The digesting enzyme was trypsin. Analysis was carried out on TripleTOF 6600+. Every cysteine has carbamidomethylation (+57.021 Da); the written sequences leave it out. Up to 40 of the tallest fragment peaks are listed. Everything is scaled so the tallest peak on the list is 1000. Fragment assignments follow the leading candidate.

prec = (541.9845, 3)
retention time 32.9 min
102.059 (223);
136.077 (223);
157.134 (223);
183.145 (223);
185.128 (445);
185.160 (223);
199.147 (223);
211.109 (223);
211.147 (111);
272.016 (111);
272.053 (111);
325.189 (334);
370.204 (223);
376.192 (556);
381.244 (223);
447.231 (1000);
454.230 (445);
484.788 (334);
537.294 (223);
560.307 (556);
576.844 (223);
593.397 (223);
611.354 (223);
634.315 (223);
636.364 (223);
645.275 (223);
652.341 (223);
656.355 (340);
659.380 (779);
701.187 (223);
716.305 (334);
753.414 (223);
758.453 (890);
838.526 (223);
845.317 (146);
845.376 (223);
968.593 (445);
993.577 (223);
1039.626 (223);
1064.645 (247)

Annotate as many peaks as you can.
a2 157.134, b2 185.128, y3 376.192, y4 447.231, b5-18 454.230, y5 560.307, b7 656.355, y6 659.380, b8 753.414, y7 758.453, y9 968.593, y10 1039.626, b11 1064.645

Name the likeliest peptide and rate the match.
ALESAIAPIVVLASNR, 99%

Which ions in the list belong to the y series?
y3, y4, y5, y6, y7, y9 and y10.